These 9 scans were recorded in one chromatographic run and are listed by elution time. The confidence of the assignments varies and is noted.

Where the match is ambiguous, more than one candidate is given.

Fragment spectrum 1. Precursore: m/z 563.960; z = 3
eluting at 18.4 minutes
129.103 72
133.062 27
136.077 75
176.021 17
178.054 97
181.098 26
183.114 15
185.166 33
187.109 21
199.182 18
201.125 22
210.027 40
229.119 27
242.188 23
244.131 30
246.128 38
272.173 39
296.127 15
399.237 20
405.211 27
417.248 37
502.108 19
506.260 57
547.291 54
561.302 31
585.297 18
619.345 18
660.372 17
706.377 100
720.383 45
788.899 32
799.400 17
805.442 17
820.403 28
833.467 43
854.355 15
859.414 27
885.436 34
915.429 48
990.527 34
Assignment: IDEDKVNAVSLTGSNK
Confidence: 99%
Formula: C70H120N20O28; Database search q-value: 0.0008; From protein: Putative succinate-semialdehyde dehydrogenase [NADP(+)] (gabD, A0A6G7GTI6); Termini: one end was not made by the enzyme
Interpreted peaks:
129.103 72 [y1-H2O]
133.062 27 [unknown]
136.077 75 [unknown]
176.021 17 [unknown]
178.054 97 [unknown]
181.098 26 [unknown]
183.114 15 [unknown]
185.166 33 [unknown]
187.109 21 [unknown]
199.182 18 [unknown]
201.125 22 [a2]
210.027 40 [unknown]
229.119 27 [b2]
242.188 23 [unknown]
244.131 30 [y2-NH3]
246.128 38 [unknown]
272.173 39 [unknown]
296.127 15 [unknown]
399.237 20 [unknown]
405.211 27 [y4]
417.248 37 [unknown]
502.108 19 [unknown]
506.260 57 [y5]
547.291 54 [unknown]
561.302 31 [unknown]
585.297 18 [unknown]
619.345 18 [y6]
660.372 17 [unknown]
706.377 100 [y7]
720.383 45 [unknown]
788.899 32 [y15++]
799.400 17 [unknown]
805.442 17 [y8]
820.403 28 [unknown]
833.467 43 [unknown]
854.355 15 [unknown]
859.414 27 [unknown]
885.436 34 [b8]
915.429 48 [unknown]
990.527 34 [y10]

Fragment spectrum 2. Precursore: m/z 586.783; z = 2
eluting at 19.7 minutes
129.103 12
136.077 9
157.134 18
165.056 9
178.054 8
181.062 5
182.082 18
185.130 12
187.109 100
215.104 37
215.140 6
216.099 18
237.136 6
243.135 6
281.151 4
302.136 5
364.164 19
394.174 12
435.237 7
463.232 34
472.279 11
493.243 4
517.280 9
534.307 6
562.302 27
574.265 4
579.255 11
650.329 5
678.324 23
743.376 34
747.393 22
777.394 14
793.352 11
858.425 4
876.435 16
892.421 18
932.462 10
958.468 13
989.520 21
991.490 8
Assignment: DVSQPEHVVY
Confidence: 99%
Formula: C52H77N13O18; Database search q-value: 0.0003; Termini: one end was not made by the enzyme
Interpreted peaks:
129.103 12 [unknown]
136.077 9 [imm Y]
157.134 18 [unknown]
165.056 9 [unknown]
178.054 8 [unknown]
181.062 5 [unknown]
182.082 18 [y1]
185.130 12 [unknown]
187.109 100 [a2]
215.104 37 [b2]
215.140 6 [unknown]
216.099 18 [internal-SQ]
237.136 6 [internal-HV]
243.135 6 [unknown]
281.151 4 [y2]
302.136 5 [b3]
364.164 19 [internal-PEH]
394.174 12 [unknown]
435.237 7 [unknown]
463.232 34 [internal-PEHV]
472.279 11 [unknown]
493.243 4 [unknown]
517.280 9 [y4]
534.307 6 [unknown]
562.302 27 [internal-PEHVV]
574.265 4 [unknown]
579.255 11 [unknown]
650.329 5 [unknown]
678.324 23 [unknown]
743.376 34 [y6]
747.393 22 [unknown]
777.394 14 [unknown]
793.352 11 [b7]
858.425 4 [unknown]
876.435 16 [unknown]
892.421 18 [b8]
932.462 10 [unknown]
958.468 13 [y8]
989.520 21 [unknown]
991.490 8 [b9]

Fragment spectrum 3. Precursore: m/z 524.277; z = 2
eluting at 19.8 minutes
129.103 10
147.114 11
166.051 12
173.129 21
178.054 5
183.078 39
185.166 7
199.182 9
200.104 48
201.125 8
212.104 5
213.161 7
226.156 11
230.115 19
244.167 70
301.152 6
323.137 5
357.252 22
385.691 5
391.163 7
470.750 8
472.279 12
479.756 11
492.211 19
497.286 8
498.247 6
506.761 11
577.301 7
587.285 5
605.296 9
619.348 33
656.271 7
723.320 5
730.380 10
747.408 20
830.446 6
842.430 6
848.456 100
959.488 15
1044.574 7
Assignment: AQTQFDLPK
Confidence: 99%
Formula: C47H74N12O15; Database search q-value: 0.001; From protein: Trigger factor (tig, Q1PW16); Termini: one end was not made by the enzyme
Interpreted peaks:
129.103 10 [y1-H2O]
147.114 11 [y1]
166.051 12 [unknown]
173.129 21 [unknown]
178.054 5 [unknown]
183.078 39 [b2-NH3]
185.166 7 [unknown]
199.182 9 [unknown]
200.104 48 [b2]
201.125 8 [unknown]
212.104 5 [internal-QT-H2O]
213.161 7 [unknown]
226.156 11 [y2-H2O]
230.115 19 [internal-QT]
244.167 70 [y2]
301.152 6 [b3]
323.137 5 [unknown]
357.252 22 [y3]
385.691 5 [unknown]
391.163 7 [internal-QFD]
470.750 8 [unknown]
472.279 12 [y4]
479.756 11 [y8-H2O++]
492.211 19 [internal-TQFD]
497.286 8 [unknown]
498.247 6 [unknown]
506.761 11 [unknown]
577.301 7 [unknown]
587.285 5 [unknown]
605.296 9 [unknown]
619.348 33 [y5]
656.271 7 [unknown]
723.320 5 [unknown]
730.380 10 [y6-NH3]
747.408 20 [y6]
830.446 6 [y7-H2O]
842.430 6 [unknown]
848.456 100 [y7]
959.488 15 [y8-NH3]
1044.574 7 [unknown]

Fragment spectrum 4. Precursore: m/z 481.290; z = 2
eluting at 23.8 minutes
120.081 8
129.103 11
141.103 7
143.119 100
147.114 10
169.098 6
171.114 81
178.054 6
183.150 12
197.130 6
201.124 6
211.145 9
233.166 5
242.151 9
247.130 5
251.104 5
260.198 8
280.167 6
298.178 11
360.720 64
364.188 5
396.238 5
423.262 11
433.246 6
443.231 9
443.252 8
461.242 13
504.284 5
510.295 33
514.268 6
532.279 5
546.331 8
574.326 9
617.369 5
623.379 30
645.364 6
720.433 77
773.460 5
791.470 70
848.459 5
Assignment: AVAPLSYLK
Confidence: 99%
Formula: C46H76N10O12; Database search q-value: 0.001; From protein: LL-diaminopimelate aminotransferase (dapC, Q1Q3U7); Termini: one end was not made by the enzyme
Interpreted peaks:
120.081 8 [unknown]
129.103 11 [y1-H2O]
141.103 7 [internal-AP-CO]
143.119 100 [a2]
147.114 10 [y1]
169.098 6 [internal-AP]
171.114 81 [b2]
178.054 6 [unknown]
183.150 12 [internal-PL-CO]
197.130 6 [unknown]
201.124 6 [internal-LS]
211.145 9 [internal-PL]
233.166 5 [unknown]
242.151 9 [b3]
247.130 5 [unknown]
251.104 5 [internal-SY]
260.198 8 [y2]
280.167 6 [internal-PLS-H2O]
298.178 11 [internal-PLS]
360.720 64 [y6++]
364.188 5 [internal-LSY]
396.238 5 [y7++]
423.262 11 [y3]
433.246 6 [unknown]
443.231 9 [unknown]
443.252 8 [unknown]
461.242 13 [internal-PLSY]
504.284 5 [unknown]
510.295 33 [y4]
514.268 6 [unknown]
532.279 5 [unknown]
546.331 8 [unknown]
574.326 9 [internal-PLSYL]
617.369 5 [unknown]
623.379 30 [y5]
645.364 6 [unknown]
720.433 77 [y6]
773.460 5 [y7-H2O]
791.470 70 [y7]
848.459 5 [unknown]

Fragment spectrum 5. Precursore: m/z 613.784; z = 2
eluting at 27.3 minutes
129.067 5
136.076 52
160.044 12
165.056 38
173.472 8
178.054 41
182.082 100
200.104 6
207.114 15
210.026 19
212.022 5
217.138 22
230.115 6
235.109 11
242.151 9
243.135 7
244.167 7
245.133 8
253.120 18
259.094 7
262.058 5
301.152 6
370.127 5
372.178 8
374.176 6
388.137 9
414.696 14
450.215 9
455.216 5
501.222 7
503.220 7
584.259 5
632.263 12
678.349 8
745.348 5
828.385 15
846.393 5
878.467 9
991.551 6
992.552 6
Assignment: MIEEELTAGAY
Confidence: 99%
Formula: C53H83N11O20S; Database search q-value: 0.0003; From protein: Putative ribokinase RbsK (rbsK, Q1PYW4); Termini: one end was not made by the enzyme
Interpreted peaks:
129.067 5 [internal-AG]
136.076 52 [imm Y]
160.044 12 [unknown]
165.056 38 [unknown]
173.472 8 [unknown]
178.054 41 [unknown]
182.082 100 [y1]
200.104 6 [internal-AGA]
207.114 15 [unknown]
210.026 19 [unknown]
212.022 5 [unknown]
217.138 22 [a2]
230.115 6 [internal-TAG]
235.109 11 [y2-H2O]
242.151 9 [unknown]
243.135 7 [internal-IE]
244.167 7 [unknown]
245.133 8 [b2]
253.120 18 [y2]
259.094 7 [internal-EE]
262.058 5 [unknown]
301.152 6 [internal-TAGA]
370.127 5 [internal-EEE-H2O]
372.178 8 [internal-IEE]
374.176 6 [b3]
388.137 9 [internal-EEE]
414.696 14 [unknown]
450.215 9 [unknown]
455.216 5 [unknown]
501.222 7 [internal-IEEE]
503.220 7 [b4]
584.259 5 [unknown]
632.263 12 [b5]
678.349 8 [unknown]
745.348 5 [b6]
828.385 15 [b7-H2O]
846.393 5 [b7]
878.467 9 [unknown]
991.551 6 [unknown]
992.552 6 [unknown]

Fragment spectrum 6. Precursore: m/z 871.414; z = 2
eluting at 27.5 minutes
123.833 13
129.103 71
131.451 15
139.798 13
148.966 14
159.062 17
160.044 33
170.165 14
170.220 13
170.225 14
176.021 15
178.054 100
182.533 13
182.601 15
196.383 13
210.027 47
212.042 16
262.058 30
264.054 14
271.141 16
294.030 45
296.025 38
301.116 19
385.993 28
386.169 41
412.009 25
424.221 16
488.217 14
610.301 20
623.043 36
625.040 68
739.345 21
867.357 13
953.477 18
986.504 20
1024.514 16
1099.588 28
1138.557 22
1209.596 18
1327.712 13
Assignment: [+57.0215]-VNDFANATIEWYNK
Confidence: 75%
Interpreted peaks:
123.833 13 [unknown]
129.103 71 [a1]
131.451 15 [unknown]
139.798 13 [unknown]
148.966 14 [unknown]
159.062 17 [unknown]
160.044 33 [unknown]
170.165 14 [unknown]
170.220 13 [unknown]
170.225 14 [unknown]
176.021 15 [unknown]
178.054 100 [unknown]
182.533 13 [unknown]
182.601 15 [unknown]
196.383 13 [unknown]
210.027 47 [unknown]
212.042 16 [unknown]
262.058 30 [unknown]
264.054 14 [unknown]
271.141 16 [b2]
294.030 45 [unknown]
296.025 38 [unknown]
301.116 19 [unknown]
385.993 28 [unknown]
386.169 41 [b3]
412.009 25 [unknown]
424.221 16 [y3]
488.217 14 [unknown]
610.301 20 [y4]
623.043 36 [unknown]
625.040 68 [unknown]
739.345 21 [y5]
867.357 13 [unknown]
953.477 18 [y7]
986.504 20 [unknown]
1024.514 16 [y8]
1099.588 28 [unknown]
1138.557 22 [y9]
1209.596 18 [y10]
1327.712 13 [unknown]

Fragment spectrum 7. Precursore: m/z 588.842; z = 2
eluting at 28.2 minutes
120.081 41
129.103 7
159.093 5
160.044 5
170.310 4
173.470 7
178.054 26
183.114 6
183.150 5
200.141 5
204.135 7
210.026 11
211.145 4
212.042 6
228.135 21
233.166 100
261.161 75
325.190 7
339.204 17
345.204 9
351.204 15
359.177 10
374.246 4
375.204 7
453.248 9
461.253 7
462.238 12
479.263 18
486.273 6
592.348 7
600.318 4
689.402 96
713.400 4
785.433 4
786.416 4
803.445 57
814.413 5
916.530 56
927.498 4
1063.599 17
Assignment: IFINPIQFGK
Confidence: 99%
Formula: C58H89N13O13; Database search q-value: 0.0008; From protein: Pantothenate synthetase (panC, A0A2C9C9R8); Termini: one end was not made by the enzyme
Interpreted peaks:
120.081 41 [imm F]
129.103 7 [y1-H2O]
159.093 5 [unknown]
160.044 5 [unknown]
170.310 4 [unknown]
173.470 7 [unknown]
178.054 26 [unknown]
183.114 6 [unknown]
183.150 5 [internal-PI-CO]
200.141 5 [internal-IN-CO]
204.135 7 [y2]
210.026 11 [unknown]
211.145 4 [internal-PI]
212.042 6 [unknown]
228.135 21 [internal-IN]
233.166 100 [a2]
261.161 75 [b2]
325.190 7 [internal-INP]
339.204 17 [internal-PIQ]
345.204 9 [y6++]
351.204 15 [y3]
359.177 10 [unknown]
374.246 4 [b3]
375.204 7 [internal-FIN]
453.248 9 [internal-NPIQ]
461.253 7 [y4-H2O]
462.238 12 [y4-NH3]
479.263 18 [y4]
486.273 6 [internal-PIQF]
592.348 7 [y5]
600.318 4 [unknown]
689.402 96 [y6]
713.400 4 [unknown]
785.433 4 [unknown]
786.416 4 [y7-NH3]
803.445 57 [y7]
814.413 5 [unknown]
916.530 56 [y8]
927.498 4 [unknown]
1063.599 17 [y9]

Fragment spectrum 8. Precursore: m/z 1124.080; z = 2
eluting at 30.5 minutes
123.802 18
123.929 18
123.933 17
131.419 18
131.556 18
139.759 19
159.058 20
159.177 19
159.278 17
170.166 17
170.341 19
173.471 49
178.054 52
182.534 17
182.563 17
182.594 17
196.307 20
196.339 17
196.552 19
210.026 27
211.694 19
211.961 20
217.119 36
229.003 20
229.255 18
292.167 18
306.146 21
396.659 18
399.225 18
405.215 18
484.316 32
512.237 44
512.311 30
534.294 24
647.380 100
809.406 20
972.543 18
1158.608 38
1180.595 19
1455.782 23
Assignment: YKELLPIDGEPTVGSQVGFTP
Confidence: 90%
Formula: C103H159N23O33; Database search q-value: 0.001; From protein: Threonine synthase (thrC, Q1PUL7); Termini: one end was not made by the enzyme
Interpreted peaks:
123.802 18 [unknown]
123.929 18 [unknown]
123.933 17 [unknown]
131.419 18 [unknown]
131.556 18 [unknown]
139.759 19 [unknown]
159.058 20 [unknown]
159.177 19 [unknown]
159.278 17 [unknown]
170.166 17 [unknown]
170.341 19 [unknown]
173.471 49 [unknown]
178.054 52 [unknown]
182.534 17 [unknown]
182.563 17 [unknown]
182.594 17 [unknown]
196.307 20 [unknown]
196.339 17 [unknown]
196.552 19 [unknown]
210.026 27 [unknown]
211.694 19 [unknown]
211.961 20 [unknown]
217.119 36 [y2]
229.003 20 [unknown]
229.255 18 [unknown]
292.167 18 [b2]
306.146 21 [internal-GFT]
396.659 18 [unknown]
399.225 18 [unknown]
405.215 18 [internal-VGFT]
484.316 32 [internal-KELL]
512.237 44 [internal-PIDGE]
512.311 30 [unknown]
534.294 24 [b4]
647.380 100 [b5]
809.406 20 [unknown]
972.543 18 [b8]
1158.608 38 [b10]
1180.595 19 [unknown]
1455.782 23 [b13]

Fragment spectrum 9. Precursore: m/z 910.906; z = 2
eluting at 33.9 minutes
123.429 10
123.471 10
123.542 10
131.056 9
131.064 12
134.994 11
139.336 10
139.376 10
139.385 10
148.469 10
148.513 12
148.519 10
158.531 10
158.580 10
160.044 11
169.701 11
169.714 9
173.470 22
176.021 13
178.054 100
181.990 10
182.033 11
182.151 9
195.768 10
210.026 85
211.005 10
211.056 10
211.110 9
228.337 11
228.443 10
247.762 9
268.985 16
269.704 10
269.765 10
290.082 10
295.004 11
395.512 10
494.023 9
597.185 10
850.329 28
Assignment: QGMDLVDIVGPVC[+57.0215]ESSD
Confidence: 50%
Interpreted peaks:
123.429 10 [unknown]
123.471 10 [unknown]
123.542 10 [unknown]
131.056 9 [unknown]
131.064 12 [unknown]
134.994 11 [unknown]
139.336 10 [unknown]
139.376 10 [unknown]
139.385 10 [unknown]
148.469 10 [unknown]
148.513 12 [unknown]
148.519 10 [unknown]
158.531 10 [unknown]
158.580 10 [unknown]
160.044 11 [unknown]
169.701 11 [unknown]
169.714 9 [unknown]
173.470 22 [unknown]
176.021 13 [unknown]
178.054 100 [unknown]
181.990 10 [unknown]
182.033 11 [unknown]
182.151 9 [unknown]
195.768 10 [unknown]
210.026 85 [unknown]
211.005 10 [unknown]
211.056 10 [unknown]
211.110 9 [unknown]
228.337 11 [unknown]
228.443 10 [unknown]
247.762 9 [unknown]
268.985 16 [unknown]
269.704 10 [unknown]
269.765 10 [unknown]
290.082 10 [unknown]
295.004 11 [unknown]
395.512 10 [unknown]
494.023 9 [unknown]
597.185 10 [y5]
850.329 28 [y8]

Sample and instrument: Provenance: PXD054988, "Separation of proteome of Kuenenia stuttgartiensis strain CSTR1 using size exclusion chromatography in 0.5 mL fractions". Species of origin: Candidatus Kuenenia stuttgartensis. The sample was digested using trypsin. For these measurements the instrument was Orbitrap Fusion and fragmentation was done by HCD.